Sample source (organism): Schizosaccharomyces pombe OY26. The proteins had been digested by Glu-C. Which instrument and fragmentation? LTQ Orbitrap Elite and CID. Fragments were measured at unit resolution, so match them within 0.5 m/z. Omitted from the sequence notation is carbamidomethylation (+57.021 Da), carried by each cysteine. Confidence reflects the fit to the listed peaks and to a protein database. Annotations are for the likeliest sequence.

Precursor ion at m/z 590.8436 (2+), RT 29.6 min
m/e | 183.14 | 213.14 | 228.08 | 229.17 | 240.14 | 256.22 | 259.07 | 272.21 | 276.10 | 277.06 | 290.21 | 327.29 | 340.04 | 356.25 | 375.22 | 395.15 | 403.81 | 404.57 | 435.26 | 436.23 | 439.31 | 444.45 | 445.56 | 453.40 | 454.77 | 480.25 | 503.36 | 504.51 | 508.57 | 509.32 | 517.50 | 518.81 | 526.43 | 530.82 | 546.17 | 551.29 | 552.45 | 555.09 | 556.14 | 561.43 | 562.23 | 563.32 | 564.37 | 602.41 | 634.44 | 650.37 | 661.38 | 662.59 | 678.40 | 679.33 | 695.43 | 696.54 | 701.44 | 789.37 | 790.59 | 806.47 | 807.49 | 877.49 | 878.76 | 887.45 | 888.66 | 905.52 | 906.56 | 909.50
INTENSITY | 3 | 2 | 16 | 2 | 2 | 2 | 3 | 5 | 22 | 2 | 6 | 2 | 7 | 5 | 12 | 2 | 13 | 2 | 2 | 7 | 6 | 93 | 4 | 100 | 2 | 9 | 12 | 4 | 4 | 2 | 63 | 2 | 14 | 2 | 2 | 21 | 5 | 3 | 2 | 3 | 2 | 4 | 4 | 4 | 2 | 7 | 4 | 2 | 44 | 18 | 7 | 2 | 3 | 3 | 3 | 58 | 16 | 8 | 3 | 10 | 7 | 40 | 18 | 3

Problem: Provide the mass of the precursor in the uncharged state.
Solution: The m/z less the proton mass (1.00728), all multiplied by 2, is 1179.673 Da.

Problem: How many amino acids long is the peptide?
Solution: 10 amino acid residues.

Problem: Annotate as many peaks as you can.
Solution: 276.10 [y2 +KE], 375.22 [y3 +V], 503.36 [y4 +K], 602.41 [y5 +V], 701.44 [y6 +V], 909.50 [y8 +AH], 272.21 [b2 +RD], 480.25 [b4 +AH], 678.40 [b6 +VV], 806.47 [b7 +K], 403.81 [b7^2], 905.52 [b8 +V], 453.40 [b8^2], 517.50 [b9^2 +K], 259.07 [y2-NH3], 661.38 [b6-NH3], 789.37 [b7-NH3], 887.45 [b8-H2O], 551.29 [a5], 650.37 [a6], 504.51 [y4 M+1], 679.33 [b6 M+1], 807.49 [b7 M+1], 906.56 [b8 M+1]

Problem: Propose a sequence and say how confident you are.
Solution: RDAHVVKVKE
Estimated confidence: almost certain, 99%

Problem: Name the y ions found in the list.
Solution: y2, y3, y4, y5, y6 and y8.